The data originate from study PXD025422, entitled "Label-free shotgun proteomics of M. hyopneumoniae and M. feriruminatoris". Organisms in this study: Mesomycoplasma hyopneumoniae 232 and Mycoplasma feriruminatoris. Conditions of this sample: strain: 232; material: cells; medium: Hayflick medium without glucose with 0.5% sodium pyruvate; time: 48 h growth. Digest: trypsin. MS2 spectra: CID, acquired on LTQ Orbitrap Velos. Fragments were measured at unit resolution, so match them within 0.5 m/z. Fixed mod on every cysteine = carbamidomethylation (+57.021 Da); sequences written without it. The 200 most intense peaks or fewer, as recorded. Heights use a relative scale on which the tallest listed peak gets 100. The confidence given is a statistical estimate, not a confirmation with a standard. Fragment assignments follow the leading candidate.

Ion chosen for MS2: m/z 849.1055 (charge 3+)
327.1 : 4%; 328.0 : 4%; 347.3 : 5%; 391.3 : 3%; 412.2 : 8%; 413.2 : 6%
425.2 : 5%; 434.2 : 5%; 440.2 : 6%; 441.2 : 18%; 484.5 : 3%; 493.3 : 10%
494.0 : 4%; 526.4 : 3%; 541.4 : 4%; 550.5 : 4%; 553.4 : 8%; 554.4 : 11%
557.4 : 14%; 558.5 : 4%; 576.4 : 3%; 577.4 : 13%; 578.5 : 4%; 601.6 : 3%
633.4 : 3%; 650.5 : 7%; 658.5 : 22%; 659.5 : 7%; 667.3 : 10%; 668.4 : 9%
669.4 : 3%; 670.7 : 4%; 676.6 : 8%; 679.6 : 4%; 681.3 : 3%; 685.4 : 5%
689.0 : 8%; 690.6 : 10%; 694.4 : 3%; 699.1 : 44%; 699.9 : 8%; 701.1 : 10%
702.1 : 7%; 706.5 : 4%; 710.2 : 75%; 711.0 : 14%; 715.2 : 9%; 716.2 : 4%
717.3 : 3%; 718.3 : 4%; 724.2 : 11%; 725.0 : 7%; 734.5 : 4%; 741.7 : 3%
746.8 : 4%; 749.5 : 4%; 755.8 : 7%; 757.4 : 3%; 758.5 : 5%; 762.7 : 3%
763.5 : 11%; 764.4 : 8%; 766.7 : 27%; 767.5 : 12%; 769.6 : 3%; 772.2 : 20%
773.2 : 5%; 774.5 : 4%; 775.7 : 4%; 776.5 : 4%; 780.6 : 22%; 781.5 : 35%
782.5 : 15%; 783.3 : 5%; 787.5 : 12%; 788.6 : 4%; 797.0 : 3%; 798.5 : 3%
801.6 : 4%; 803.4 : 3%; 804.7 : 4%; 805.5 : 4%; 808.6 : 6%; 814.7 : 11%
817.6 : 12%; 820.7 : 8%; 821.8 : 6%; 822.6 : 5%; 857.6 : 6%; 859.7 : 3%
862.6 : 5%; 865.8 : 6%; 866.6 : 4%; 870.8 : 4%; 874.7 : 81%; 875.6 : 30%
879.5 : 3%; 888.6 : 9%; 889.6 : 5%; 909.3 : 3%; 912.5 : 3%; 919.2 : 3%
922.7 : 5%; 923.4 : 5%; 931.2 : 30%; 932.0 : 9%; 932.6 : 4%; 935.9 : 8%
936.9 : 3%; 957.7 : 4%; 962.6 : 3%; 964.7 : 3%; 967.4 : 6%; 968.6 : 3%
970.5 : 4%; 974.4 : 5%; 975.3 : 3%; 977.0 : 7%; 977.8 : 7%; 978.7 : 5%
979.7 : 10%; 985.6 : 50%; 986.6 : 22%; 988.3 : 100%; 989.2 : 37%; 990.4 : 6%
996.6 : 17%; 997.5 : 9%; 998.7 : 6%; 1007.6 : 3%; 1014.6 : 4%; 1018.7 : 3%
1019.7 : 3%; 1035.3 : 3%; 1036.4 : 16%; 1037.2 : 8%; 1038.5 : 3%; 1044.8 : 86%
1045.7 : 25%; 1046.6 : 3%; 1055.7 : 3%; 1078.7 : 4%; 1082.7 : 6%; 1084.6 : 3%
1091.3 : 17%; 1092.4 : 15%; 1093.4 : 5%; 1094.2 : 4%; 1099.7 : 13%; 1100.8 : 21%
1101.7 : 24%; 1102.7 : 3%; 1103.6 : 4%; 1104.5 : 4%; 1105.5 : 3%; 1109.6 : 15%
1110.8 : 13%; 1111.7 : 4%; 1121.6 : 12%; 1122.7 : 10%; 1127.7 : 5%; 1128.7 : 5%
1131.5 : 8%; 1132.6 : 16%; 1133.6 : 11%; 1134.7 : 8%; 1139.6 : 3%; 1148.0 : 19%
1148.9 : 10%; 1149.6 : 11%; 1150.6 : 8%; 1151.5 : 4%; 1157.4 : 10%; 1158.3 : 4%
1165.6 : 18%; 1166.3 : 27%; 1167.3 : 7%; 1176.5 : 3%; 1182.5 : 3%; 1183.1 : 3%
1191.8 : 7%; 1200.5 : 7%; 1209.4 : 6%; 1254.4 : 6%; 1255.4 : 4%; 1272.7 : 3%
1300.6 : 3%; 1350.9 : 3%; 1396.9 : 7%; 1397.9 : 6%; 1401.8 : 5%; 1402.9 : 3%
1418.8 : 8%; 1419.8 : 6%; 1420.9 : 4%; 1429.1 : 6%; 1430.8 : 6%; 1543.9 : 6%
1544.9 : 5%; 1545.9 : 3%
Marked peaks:
- y(3), 347.3
- y(5), 557.4
- y(6), 658.5
- y(7), 787.5
- y(8), 888.6
- y(9), 985.6
- y(9)^2, 493.3
- y(10), 1099.7
- y(13)^2, 699.1
- y(16)^2, 874.7
- y(17)^2, 931.2
- y(18)^2, 988.3
- y(19)^2, 1044.8
- y(21)^2, 1165.6
- b(6), 685.4
- b(7), 798.5
- b(10), 1149.6
- b(13)^2, 724.2
- b(4)-NH3, 441.2
- b(5)-H2O, 553.4
- b(5)-NH3, 554.4
- b(6)-H2O, 667.3
- b(10)-NH3, 1132.6
- a(10), 1121.6
- b(9) or y(19)-NH3^2, 1036.4
- y(5) 13C, 558.5
- y(7) 13C, 788.6
- y(8) 13C, 889.6
- y(9) 13C, 986.6
- b(10)-NH3 13C, 1133.6
- b(10) 13C, 1150.6
Sequence: QSEILNISEIPAENPTETPIISK with a sodium ion in place of a proton (+21.982 Da) (unlocalised) - very likely, 90%
Protein's organism: Mesomycoplasma hyopneumoniae
Observed mass: 2544.295 Da